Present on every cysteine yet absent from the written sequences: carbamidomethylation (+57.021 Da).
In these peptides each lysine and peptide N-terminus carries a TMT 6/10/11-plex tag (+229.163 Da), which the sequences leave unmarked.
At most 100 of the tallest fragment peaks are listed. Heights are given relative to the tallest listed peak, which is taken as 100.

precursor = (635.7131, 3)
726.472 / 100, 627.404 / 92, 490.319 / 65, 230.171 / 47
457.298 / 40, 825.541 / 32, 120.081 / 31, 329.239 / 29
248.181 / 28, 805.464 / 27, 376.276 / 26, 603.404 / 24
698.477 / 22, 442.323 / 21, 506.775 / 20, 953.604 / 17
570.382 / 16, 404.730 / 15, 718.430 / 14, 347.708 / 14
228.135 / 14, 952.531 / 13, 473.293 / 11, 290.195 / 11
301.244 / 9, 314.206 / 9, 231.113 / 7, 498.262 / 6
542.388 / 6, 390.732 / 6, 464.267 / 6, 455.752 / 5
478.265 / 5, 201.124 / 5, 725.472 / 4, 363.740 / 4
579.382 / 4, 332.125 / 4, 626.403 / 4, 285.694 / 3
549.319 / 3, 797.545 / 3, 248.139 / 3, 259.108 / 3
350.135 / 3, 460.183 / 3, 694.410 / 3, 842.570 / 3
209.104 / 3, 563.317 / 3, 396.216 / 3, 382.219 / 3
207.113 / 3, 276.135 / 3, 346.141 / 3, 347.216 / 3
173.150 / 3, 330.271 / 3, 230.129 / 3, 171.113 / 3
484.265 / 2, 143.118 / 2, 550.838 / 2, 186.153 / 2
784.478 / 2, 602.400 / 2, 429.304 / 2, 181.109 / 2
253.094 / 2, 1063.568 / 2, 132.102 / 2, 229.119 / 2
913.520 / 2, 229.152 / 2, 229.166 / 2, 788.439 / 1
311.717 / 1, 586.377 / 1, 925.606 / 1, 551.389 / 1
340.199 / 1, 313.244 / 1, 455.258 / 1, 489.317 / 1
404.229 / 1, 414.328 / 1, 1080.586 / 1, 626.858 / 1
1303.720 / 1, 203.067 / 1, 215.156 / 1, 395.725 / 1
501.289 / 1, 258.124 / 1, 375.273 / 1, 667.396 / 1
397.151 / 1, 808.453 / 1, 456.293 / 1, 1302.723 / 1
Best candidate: VQIGVVQFSDINK [firm]
PTMs: only the fixed ones
Elemental formula: C81[13C]8H147N19[15N]2O24
Theoretical neutral mass: 1904.1137 Da
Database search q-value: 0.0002
Organism: Homo sapiens
Precursor neutral mass: 1904.117 Da
Peak annotations: 726.472 b5, 627.404 b4, 490.319 y2, 230.171 whole tag, 457.298 b2, 825.541 b6, 120.081 immonium F, 329.239 b1, 805.464 y5, 376.276 y1, 603.404 y3, 698.477 a5, 953.604 b7, 570.382 b3, 718.430 y4, 228.135 int(VQ), 952.531 y6, 473.293 y2-NH3, 301.244 a1, 542.388 a3, 201.124 int(DI-CO), 332.125 int(FSD-H2O), 797.545 a6, 248.139 int(QF-CO), 350.135 int(FSD), 276.135 int(QF), 171.113 int(IG), 143.118 int(IG-CO), 429.304 a2, 1063.568 y7-NH3, 229.119 int(DI), 788.439 y5-NH3, 586.377 y3-NH3, 925.606 a7, 1080.586 y7, 1303.720 b10 iso1, 203.067 int(SD), 1302.723 b10

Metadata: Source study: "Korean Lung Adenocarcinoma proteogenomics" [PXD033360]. Origin (species): Homo sapiens. Proteins were digested with trypsin. The measurements used Q Exactive as the mass spectrometer and HCD for fragmentation.